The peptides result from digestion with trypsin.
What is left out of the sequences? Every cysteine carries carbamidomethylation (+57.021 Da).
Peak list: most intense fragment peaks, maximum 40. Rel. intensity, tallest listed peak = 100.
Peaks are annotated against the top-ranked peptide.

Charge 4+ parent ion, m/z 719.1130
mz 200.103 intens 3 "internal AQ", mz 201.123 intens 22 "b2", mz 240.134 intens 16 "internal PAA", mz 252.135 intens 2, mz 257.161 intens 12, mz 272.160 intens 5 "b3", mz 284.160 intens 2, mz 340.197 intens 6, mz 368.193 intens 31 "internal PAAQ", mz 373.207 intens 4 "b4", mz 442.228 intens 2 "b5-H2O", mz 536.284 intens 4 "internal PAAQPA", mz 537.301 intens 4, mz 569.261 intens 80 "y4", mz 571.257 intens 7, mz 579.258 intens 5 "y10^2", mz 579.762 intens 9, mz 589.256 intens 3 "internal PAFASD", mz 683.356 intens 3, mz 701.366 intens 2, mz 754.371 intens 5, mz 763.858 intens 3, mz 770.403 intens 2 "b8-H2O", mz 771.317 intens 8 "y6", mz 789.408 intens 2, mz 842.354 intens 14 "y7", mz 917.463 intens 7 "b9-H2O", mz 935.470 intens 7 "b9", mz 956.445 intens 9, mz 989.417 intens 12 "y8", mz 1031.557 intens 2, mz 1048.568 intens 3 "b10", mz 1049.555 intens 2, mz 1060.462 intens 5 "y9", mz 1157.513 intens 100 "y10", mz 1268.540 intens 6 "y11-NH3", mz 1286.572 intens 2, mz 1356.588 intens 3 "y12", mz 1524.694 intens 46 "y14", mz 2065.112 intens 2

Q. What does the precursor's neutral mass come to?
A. Applying (m/z − 1.00728) × 4 yields 2872.423 Da.

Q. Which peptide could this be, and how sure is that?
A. SLATSLQSFLSTLPAAQPAFASDPHCR (0.99)